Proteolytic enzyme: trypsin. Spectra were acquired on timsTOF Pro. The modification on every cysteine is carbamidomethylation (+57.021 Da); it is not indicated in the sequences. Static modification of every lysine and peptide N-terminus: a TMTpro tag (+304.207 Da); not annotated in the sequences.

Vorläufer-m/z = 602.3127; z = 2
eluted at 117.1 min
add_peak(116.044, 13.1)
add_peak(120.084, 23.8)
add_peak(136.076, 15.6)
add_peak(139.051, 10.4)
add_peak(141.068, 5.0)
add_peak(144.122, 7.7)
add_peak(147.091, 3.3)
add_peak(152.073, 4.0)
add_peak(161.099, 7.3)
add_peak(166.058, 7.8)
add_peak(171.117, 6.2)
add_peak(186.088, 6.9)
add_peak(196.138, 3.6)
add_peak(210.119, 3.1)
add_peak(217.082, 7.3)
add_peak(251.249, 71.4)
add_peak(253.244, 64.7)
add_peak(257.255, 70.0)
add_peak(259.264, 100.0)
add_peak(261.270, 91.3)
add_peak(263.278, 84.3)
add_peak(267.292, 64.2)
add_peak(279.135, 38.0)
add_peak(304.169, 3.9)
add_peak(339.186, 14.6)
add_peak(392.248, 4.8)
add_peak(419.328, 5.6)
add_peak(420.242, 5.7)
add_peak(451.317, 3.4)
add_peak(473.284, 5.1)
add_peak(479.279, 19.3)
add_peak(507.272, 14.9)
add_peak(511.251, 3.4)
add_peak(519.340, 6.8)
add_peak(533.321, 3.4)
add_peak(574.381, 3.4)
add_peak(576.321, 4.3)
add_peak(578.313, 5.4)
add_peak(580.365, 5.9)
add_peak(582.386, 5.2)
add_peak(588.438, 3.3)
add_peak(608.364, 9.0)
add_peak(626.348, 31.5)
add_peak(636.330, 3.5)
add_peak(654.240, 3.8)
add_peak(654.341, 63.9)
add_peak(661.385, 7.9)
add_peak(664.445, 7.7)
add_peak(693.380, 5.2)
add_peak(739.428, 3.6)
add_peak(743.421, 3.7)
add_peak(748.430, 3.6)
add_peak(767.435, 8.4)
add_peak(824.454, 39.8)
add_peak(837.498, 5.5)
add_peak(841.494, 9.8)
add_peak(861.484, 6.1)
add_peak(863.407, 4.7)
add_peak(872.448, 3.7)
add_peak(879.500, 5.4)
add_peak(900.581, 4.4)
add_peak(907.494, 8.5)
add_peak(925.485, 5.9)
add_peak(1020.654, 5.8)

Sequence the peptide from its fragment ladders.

Precursor record: m/z 602.3127 | charge 2+ | neutral mass 1202.611 Da.

Reading the b ions from the N-terminus, with a proton (1.007) as the start:
b1 420.242: +419.235 = D with the terminal +304.21
b2 507.272: +87.030 = S
b3 654.341: +147.069 = F
b4 767.435: +113.094 = L/I
b5 824.454: +57.019 = G
b6 925.485: +101.031 = T
Final b -> MH+ less water: 260.12 = a gap consistent with L/I + M(+15.99), or P + Y

The steps fix DSFLGT<gap 260.12>, where a mass stands for residues that they leave open. L stands for leucine or isoleucine, which have the same mass.

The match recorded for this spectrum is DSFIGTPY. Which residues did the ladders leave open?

260.12 Da is PY, whose residues add up to 260.116.
Calculated mass 1202.614 Da; observed 1202.611 Da.

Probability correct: 98%
Peaks accounted for: y2 (279.135); b1 (420.242); b2 (507.272); b3 (654.341); b4 (767.435); b5 (824.454); b6 (925.485); b3-H2O (636.330); b6-H2O (907.494); a1 (392.248); a2 (479.279); a3 (626.348); a4 (739.428); Imm-Y (136.076)